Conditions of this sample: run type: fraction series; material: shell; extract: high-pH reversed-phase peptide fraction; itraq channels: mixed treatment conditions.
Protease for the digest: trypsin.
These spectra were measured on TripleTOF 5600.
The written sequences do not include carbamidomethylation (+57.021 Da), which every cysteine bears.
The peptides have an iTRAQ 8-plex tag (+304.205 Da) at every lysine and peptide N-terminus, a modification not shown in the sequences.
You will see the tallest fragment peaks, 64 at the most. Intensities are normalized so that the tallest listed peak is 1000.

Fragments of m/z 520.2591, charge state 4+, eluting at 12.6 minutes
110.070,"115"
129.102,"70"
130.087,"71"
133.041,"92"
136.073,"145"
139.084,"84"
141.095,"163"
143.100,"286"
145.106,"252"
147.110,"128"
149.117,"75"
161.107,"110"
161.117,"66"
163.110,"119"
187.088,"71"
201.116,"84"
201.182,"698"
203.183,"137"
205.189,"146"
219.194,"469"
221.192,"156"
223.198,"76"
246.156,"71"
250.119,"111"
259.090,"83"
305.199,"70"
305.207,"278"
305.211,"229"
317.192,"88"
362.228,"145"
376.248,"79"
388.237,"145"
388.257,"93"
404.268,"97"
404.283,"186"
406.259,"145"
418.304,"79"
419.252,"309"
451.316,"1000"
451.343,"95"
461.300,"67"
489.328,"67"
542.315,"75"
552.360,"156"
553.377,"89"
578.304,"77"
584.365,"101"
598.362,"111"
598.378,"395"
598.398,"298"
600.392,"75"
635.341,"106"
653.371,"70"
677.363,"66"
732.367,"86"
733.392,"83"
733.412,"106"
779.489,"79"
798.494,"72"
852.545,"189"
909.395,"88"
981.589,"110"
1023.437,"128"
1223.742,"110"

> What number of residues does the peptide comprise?
Residue count: 13.

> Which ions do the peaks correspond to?
451.32: y1
598.38: y2
798.49: y4
406.26: b1
578.30: b3
909.40: b6
1023.44: b7
133.04: Imm-C(cam)
305.21: intact tag

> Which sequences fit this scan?
* TN(deam)GGCNNPCTVFK 95%

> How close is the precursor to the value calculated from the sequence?
Since the calculated m/z is 520.2618, the error works out to -5.3 ppm.

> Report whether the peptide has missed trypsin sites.
No site was missed.

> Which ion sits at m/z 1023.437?
That peak, m/z 1023.437, is b7: the first 7 residues (TNGGCNN), charge 1+.

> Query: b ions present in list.
b1, b3, b6 and b7.